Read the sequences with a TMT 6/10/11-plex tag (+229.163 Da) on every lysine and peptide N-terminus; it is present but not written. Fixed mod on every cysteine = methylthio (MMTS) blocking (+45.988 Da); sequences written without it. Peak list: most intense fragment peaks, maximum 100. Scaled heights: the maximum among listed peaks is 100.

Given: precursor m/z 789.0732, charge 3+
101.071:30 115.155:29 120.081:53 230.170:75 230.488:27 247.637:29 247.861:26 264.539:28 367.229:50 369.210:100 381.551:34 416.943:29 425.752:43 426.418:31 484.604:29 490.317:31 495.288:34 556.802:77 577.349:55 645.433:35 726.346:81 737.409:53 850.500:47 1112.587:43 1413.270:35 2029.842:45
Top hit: HQLEIFDALGSQACSNK [near certain]
PTMs: only the fixed ones; Mass error: +0.2 ppm; Explained intensity: 67%; Backbone bonds with an ion: 8 of 16; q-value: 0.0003; Protein: Actin cross-linking family 7 (MACF1, A0A5F9DUI0); Residues: 5058-5074; Neutral mass: 2364.198 Da
Peak labels: 101.071 [imm(Q)] | 120.081 [imm(F)] | 230.170 [cleaved tag] | 367.229 [b1] | 369.210 [b4++] | 425.752 [b5++] | 490.317 [y2] | 495.288 [b2] | 556.802 [b7++] | 577.349 [y3] | 726.346 [y4] | 737.409 [b4] | 850.500 [b5] | 1112.587 [b7]

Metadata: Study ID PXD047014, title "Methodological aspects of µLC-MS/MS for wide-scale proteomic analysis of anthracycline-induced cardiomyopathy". organism=Oryctolagus cuniculus. Sample conditions: strain: New Zealand White; material: left ventricular myocardium; tmt channels: daunorubicin-treated and saline control, 3 animals each. Proteolytic enzyme: trypsin. MS instrument: Q Exactive | fragmentation: HCD.